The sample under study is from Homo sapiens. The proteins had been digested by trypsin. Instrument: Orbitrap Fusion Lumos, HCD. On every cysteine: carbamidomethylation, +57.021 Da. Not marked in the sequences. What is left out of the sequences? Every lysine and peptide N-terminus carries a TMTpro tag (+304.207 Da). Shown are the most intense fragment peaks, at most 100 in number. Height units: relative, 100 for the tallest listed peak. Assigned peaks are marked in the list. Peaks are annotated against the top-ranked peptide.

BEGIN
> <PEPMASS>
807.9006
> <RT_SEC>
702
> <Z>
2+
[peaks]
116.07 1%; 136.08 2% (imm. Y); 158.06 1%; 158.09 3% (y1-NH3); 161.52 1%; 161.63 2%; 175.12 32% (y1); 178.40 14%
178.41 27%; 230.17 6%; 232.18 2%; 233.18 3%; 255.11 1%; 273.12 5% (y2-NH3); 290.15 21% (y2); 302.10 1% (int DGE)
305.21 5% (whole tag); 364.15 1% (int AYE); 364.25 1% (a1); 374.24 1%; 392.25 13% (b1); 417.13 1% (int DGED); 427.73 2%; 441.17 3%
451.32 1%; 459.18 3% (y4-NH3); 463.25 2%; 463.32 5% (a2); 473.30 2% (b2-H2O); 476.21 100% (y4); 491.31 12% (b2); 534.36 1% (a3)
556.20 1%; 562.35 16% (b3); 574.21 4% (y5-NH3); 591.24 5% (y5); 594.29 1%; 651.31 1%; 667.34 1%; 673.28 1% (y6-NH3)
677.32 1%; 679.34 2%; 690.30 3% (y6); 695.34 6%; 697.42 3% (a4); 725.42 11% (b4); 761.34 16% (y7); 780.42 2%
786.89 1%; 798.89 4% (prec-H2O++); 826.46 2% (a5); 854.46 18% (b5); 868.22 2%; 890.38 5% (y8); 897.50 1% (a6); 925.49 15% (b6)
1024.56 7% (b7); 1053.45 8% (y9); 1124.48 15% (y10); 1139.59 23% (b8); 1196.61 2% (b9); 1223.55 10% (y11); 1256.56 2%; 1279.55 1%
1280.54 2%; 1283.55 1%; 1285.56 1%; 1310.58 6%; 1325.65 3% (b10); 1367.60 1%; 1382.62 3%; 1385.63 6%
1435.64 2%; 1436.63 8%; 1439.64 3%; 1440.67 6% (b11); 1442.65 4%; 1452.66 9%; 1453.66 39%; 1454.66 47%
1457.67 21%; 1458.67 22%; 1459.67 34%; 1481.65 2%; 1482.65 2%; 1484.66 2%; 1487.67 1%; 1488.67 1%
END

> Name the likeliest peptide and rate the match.
SVAYEAVDGEDR (secure, 99%)

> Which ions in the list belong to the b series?
b1, b2, b3, b4, b5, b6, b7, b8, b9, b10 and b11.